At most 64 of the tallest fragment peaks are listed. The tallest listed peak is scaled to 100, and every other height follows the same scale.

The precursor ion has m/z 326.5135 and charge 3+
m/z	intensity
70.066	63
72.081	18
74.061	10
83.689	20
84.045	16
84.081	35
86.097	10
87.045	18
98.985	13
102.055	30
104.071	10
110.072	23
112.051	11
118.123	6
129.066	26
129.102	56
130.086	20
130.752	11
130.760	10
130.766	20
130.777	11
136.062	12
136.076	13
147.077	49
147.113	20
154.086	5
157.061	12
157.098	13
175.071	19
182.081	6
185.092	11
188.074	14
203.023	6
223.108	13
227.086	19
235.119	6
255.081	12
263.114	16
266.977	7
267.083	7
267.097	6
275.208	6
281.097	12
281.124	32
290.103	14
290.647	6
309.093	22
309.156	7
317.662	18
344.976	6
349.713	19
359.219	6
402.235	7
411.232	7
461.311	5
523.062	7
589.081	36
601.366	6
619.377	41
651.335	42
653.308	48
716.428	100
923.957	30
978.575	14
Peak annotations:
147.113 → y1 +K
74.061 → y1²⁺
275.208 → y2 +K
461.311 → y4 +SV
619.377 → y6 +GT
716.428 → y7 +P
402.235 → y8²⁺ +S
175.071 → b2 +SS
129.102 → y1-H2O
130.086 → y1-NH3
601.366 → y6-H2O
349.713 → y7-H2O²⁺
157.061 → b2-H2O
147.077 → a2
70.066 → P immonium
72.081 → V immonium
84.081 → K-NH3 immonium
Likeliest peptide: SSSPGTSVKK, probability 99%
Molecular formula: C40H72N12O16 | Theoretical neutral mass: 976.5189 Da | Cleavages seen: 6 of 9 | Protein match: Cytoplasmic dynein 1 light intermediate chain 2 (DYNC1LI2, O43237) | Precursor neutral mass: 976.519 Da | Order taken from the database: G5-T6, S7-V8

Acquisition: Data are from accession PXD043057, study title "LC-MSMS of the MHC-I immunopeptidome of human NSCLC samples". Derived from Homo sapiens. Sample details: material: lung tumor tissue; clinical group: non-small cell lung carcinoma; extract: MHC class I immunoprecipitation (W6/32), eluted peptides. Was there a digestion step? No, the peptides were measured without protease treatment. The instrument was orbitrap.